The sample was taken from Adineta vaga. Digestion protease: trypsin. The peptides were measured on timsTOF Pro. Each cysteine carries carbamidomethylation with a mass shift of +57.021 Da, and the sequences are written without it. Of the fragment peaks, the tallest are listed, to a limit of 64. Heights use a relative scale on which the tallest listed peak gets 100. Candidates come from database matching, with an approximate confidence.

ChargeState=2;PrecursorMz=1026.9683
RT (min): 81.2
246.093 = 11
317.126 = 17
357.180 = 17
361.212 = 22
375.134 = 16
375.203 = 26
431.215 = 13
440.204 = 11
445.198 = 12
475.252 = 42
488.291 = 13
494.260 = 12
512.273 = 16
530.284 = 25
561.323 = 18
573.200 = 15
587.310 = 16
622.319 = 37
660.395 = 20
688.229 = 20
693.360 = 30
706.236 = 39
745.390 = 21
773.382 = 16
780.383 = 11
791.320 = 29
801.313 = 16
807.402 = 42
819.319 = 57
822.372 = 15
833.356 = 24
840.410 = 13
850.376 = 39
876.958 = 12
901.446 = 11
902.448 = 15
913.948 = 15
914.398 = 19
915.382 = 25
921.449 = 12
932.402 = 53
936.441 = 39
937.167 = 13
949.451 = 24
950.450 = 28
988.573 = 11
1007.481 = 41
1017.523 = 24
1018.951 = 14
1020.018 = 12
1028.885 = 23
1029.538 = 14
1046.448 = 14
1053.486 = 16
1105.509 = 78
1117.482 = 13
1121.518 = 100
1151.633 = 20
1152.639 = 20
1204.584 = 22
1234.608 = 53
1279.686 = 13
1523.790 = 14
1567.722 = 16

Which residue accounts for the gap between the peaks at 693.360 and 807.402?
The residue mass of asparagine (N) is 114.043, which matches the gap of 114.042.

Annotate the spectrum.
361.212 = y3 +DVK, 475.252 = y4 +N, 622.319 = y5 +F, 693.360 = y6 +A, 807.402 = y7 +N, 936.441 = y8 +E, 1007.481 = y9 +A, 1121.518 = y10 +N, 1234.608 = y11 +I, 375.134 = b3 +DQM, 706.236 = b6 +SED, 819.319 = b7 +L, 932.402 = b8 +I, 1046.448 = b9 +N, 1117.482 = b10 +A, 573.200 = b5-H2O, 688.229 = b6-H2O, 801.313 = b7-H2O, 914.398 = b8-H2O, 915.382 = b8-NH3, 791.320 = a7

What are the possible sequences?
DQMSEDLINAENAFNDVK, 99%
Likely interfering peptide: LSTEVGWQYQTVVATLEK (2+), giving 431.215 = b4, 530.284 = b5, 561.323 = y5, 660.395 = y6, 773.382 = b7, 901.446 = b8, 988.573 = y9, 1151.633 = y10, 1279.686 = y11